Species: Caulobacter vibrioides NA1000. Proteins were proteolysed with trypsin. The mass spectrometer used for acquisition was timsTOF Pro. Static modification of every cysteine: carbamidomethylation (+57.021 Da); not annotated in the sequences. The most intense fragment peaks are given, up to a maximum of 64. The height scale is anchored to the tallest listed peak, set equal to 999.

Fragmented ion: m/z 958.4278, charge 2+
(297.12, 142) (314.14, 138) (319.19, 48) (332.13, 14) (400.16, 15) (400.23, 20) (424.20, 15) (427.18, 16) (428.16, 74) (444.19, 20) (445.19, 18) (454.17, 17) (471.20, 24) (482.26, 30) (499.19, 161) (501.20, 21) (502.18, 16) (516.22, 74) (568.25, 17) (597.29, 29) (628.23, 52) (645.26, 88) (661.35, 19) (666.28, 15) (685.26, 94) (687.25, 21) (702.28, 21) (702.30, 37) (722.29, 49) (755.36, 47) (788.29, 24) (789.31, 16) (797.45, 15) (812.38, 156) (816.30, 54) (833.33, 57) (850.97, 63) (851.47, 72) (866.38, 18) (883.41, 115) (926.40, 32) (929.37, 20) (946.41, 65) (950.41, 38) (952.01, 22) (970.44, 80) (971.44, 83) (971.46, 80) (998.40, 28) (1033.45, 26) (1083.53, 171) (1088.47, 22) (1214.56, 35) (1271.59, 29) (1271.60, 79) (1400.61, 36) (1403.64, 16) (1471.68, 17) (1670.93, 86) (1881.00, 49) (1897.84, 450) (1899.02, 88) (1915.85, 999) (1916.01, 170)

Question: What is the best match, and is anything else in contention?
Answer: QGQMAEGMLSAGGTDYTAK
P(correct): 99%

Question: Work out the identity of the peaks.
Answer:
297.12 b3-NH3+
314.14 b3+
319.19 y3+
332.13 int. MAE
427.18 b4-H2O+
428.16 b4-NH3+
445.19 b4+
482.26 y4+
499.19 b5-NH3+
516.22 b5+
597.29 y5+
628.23 b6-NH3+
645.26 b6+
685.26 b7-NH3+
702.30 b7+
755.36 y7+
812.38 y8+
816.30 b8-NH3+
833.33 b8+
866.38 y9-NH3+
883.41 y9+
929.37 b9-NH3+
946.41 b9+
970.44 y10+
971.44 y10+ isotope
1033.45 b10+
1083.53 y11+
1214.56 y12+
1271.59 y13+
1400.61 y14+
1471.68 y15+
1915.85 prec+

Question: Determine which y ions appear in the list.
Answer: y3, y4, y5, y7, y8, y9, y10, y11, y12, y13, y14 and y15.

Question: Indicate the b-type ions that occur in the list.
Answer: b3, b4, b5, b6, b7, b8, b9 and b10.

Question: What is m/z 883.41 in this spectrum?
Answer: The peak at m/z 883.41 is the ion y9+, which here means the last 9 residues (AGGTDYTAK), charge 1+.